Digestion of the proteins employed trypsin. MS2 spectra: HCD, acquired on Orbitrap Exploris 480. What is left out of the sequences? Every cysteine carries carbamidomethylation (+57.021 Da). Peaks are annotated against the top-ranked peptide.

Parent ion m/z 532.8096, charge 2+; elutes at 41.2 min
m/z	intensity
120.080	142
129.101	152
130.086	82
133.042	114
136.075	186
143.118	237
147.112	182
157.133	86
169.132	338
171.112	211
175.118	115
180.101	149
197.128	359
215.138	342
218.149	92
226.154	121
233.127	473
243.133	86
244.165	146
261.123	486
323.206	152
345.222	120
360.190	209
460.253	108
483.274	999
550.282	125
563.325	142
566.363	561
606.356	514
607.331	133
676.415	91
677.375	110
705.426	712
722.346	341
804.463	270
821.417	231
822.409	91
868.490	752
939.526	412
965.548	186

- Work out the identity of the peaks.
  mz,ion
147.112,y(1) +K
218.149,y(2) +A
606.356,y(6)
705.426,y(7) +V
868.490,y(8) +Y
965.548,y(9) +P
483.274,y(9)++
197.128,b(2) +VP
360.190,b(3) +Y
129.101,y(1)-H2O
130.086,y(1)-NH3
169.132,a(2)
143.118,internal-VA-CO
171.112,internal-VA
233.127,internal-PY-CO
261.123,internal-PY
120.080,immonium F
136.075,immonium Y

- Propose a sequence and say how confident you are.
  VPYVFVAAAK
Assignment confidence: confident
Other contenders: none close

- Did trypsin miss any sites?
  No site was missed.

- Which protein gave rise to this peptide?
  DNA polymerase delta catalytic subunit (F10C2.4, P90829), residues 892 to 901.

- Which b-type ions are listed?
  b2 and b3.

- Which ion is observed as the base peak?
  m/z 483.274: y(9)++, the last 9 residues (PYVFVAAAK), charge 2+.